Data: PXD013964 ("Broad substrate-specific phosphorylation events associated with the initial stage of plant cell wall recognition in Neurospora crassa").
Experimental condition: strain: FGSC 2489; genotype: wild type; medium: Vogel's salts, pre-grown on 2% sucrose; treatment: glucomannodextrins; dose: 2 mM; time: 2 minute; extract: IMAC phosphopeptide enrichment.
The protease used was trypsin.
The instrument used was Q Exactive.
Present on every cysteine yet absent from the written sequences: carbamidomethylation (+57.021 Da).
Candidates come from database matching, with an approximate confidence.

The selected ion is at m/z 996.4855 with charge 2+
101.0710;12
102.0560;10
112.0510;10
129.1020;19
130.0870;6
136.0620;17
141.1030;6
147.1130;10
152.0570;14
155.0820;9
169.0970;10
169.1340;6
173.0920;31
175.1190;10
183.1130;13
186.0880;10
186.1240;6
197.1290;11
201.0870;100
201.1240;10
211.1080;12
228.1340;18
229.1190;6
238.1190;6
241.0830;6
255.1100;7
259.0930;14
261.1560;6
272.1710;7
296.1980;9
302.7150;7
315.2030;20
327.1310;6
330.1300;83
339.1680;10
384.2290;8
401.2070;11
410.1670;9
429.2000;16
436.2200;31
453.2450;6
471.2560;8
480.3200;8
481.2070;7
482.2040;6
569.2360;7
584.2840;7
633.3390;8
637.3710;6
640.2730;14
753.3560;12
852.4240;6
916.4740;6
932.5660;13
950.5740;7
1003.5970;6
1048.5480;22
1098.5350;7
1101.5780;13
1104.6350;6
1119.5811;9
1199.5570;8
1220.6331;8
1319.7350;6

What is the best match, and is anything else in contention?
- AEEVQGSATAPVVLASS[Phospho]PAK (confident)

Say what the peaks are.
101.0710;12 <Imm-Q>
102.0560;10 <Imm-E>
112.0510;10 <?>
129.1020;19 <y1-H2O>
130.0870;6 <y1-NH3>
136.0620;17 <?>
141.1030;6 <int. AP-CO>
147.1130;10 <y1>
152.0570;14 <?>
155.0820;9 <?>
169.0970;10 <int. AP>
169.1340;6 <int. PV-CO>
173.0920;31 <a2>
175.1190;10 <?>
183.1130;13 <?>
186.0880;10 <int. QG>
186.1240;6 <?>
197.1290;11 <int. PV>
201.0870;100 <b2>
201.1240;10 <y2-NH3>
211.1080;12 <int. EV-H2O>
228.1340;18 <int. VQ>
229.1190;6 <int. EV>
238.1190;6 <?>
241.0830;6 <int. EE-H2O>
255.1100;7 <?>
259.0930;14 <int. EE>
261.1560;6 <?>
272.1710;7 <?>
296.1980;9 <int. PVV>
302.7150;7 <?>
315.2030;20 <y3>
327.1310;6 <?>
330.1300;83 <b3>
339.1680;10 <?>
384.2290;8 <y4-H3PO4>
401.2070;11 <a4>
410.1670;9 <?>
429.2000;16 <b4>
436.2200;31 <?>
453.2450;6 <?>
471.2560;8 <y5-H3PO4>
480.3200;8 <int. PVVLA>
481.2070;7 <?>
482.2040;6 <y4>
569.2360;7 <y5>
584.2840;7 <?>
633.3390;8 <?>
637.3710;6 <?>
640.2730;14 <y6>
753.3560;12 <y7>
852.4240;6 <y8>
916.4740;6 <?>
932.5660;13 <?>
950.5740;7 <y10-H3PO4>
1003.5970;6 <?>
1048.5480;22 <y10>
1098.5350;7 <?>
1101.5780;13 <y11-H2O>
1104.6350;6 <?>
1119.5811;9 <y11>
1199.5570;8 <?>
1220.6331;8 <y12>
1319.7350;6 <?>